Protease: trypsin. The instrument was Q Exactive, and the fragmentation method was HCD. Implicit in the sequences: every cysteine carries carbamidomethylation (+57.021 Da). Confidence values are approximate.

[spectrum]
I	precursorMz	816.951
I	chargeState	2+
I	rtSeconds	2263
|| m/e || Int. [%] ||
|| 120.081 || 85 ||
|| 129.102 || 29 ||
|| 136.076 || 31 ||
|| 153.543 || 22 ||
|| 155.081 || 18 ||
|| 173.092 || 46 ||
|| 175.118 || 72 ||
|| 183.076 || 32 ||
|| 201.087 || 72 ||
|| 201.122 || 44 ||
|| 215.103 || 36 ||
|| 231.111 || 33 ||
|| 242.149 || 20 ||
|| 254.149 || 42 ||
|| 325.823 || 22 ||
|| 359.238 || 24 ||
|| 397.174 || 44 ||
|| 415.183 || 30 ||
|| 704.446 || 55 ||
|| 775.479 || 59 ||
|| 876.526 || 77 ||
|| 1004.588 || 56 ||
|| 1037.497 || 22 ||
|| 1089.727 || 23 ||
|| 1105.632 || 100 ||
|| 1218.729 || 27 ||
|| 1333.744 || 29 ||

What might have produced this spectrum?
EAVDLTQTAFVVIAR
Confidence: 99%

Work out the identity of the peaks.
y1	175.118
y3	359.238
y6	704.446
y7	775.479
y8	876.526
y9	1004.588
y10	1105.632
y11	1218.729
y12	1333.744
b2	201.087
b4	415.183
b2-H2O	183.076
b4-H2O	397.174
a2	173.092
VD internal	215.103
immonium F	120.081

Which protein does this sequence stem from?
Phosphoacetylglucosamine mutase (Pgm3, Q9CYR6), residues 113 to 127.